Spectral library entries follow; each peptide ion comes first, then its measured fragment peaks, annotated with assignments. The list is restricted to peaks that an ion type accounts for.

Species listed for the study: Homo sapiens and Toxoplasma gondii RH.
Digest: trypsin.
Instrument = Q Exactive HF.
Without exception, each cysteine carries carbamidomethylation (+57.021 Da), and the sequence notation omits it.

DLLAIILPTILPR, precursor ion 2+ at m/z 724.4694
175.120	3	y1+
199.181	2	LL-CO internal
201.124	6	a2+
215.139	1	TI internal
227.176	2	LL internal
229.118	7	b2+
272.174	3	y2+
298.214	5	LLA internal
342.205	12	b3+
413.242	20	b4+
498.341	5	y4+
526.330	9	b5+
696.441	56	y6+
809.525	29	y7+
922.610	100	y8+
1035.699	55	y9+
1106.737	55	y10+
Confidence in the match: 99%

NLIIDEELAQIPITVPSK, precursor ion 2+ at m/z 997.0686
129.103	3	y1-H2O+
147.114	3	y1+
200.140	13	a2+
211.145	3	IP internal
215.139	3	IT internal
228.135	17	b2+
234.145	5	y2+
242.150	3	QI internal
313.188	9	y3-H2O+
331.198	61	y3+
341.220	30	b3+
358.161	3	IDE internal
374.120	7	DEE internal
411.263	6	PITV internal
430.266	6	y4+
454.307	3	b4+
471.249	4	IIDE internal
487.205	9	IDEE internal
531.312	12	y5+
741.457	100	y7+
810.391	16	b7-NH3+
827.414	23	b7+
854.538	24	y8+
940.490	25	b8+
1011.527	19	b9+
1053.625	44	y10+
Confidence in the match: 99%

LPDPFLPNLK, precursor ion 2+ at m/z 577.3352
120.081	3	imm. F
129.103	2	y1-H2O+
147.113	2	y1+
183.149	2	a2+
185.092	3	PD-CO internal
211.145	1	b2+
213.087	6	PD internal
245.129	2	PF internal
357.215	1	y3-NH3+
358.214	2	PFL internal
360.154	2	DPF internal
414.754	27	y7++
457.210	1	PDPF internal
471.294	37	y4+
520.795	2	y9++
584.380	11	y5+
682.391	5	PFLPNL internal
731.450	16	y6+
828.500	100	y7+
943.519	35	y8+
1040.575	12	y9+
Confidence in the match: 99%